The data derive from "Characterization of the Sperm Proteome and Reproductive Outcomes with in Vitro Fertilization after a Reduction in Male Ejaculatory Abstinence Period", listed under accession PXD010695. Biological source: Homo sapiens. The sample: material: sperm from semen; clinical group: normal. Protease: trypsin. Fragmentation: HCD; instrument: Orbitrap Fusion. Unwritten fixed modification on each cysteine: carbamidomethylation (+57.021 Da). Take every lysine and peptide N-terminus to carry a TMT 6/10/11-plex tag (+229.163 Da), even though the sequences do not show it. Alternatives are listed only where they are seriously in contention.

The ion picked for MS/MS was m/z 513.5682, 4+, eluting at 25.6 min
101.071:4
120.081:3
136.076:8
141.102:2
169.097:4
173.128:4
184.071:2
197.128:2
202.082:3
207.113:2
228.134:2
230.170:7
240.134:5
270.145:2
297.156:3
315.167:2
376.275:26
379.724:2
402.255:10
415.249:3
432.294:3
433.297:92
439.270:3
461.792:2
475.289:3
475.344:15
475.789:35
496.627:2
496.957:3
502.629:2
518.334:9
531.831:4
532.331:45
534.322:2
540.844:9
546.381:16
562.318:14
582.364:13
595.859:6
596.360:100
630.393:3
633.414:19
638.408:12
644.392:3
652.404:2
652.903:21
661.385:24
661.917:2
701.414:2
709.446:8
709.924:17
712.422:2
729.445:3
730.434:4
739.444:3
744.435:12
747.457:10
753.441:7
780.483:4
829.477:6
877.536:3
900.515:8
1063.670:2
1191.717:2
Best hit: SKEFLQINSLGK
Confidence in the match: 99%
Formula: C85[13C]12H162N19[15N]3O25
Calculated monoisotopic mass: 2050.2395 Da
Precursor mass error: +2.0 ppm
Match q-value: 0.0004
Precursor neutral mass: 2050.244 Da
Stretches of unproven order: S1-E3
Peak labels: imm Q = 101.071, imm F = 120.081, int. NS-H2O = 184.071, int. NS = 202.082, int. IN = 228.134, cleaved tag = 230.170, int. INS-H2O = 297.156, int. INS = 315.167, y1 = 376.275, b3++ = 402.255, y2 = 433.297, b4++ = 475.789, b5++ = 532.331, y3 = 546.381, b6++ = 596.360, y4 = 633.414, b7-NH3++ = 644.392, b7++ = 652.903, b8-NH3++ = 701.414, b8++ = 709.924, y5-H2O = 729.445, y5-NH3 = 730.434, b9-H2O++ = 744.435, y5 = 747.457, b9++ = 753.441, b6 = 1191.717
Likely interfering peptide: QGFVPAAYVK (3+), giving b2 = 415.249, y2 = 475.344, b3 = 562.318, y3 = 638.408, b4 = 661.385, y4 = 709.446, y5 = 780.483, b6 = 829.477, y6 = 877.536, b7 = 900.515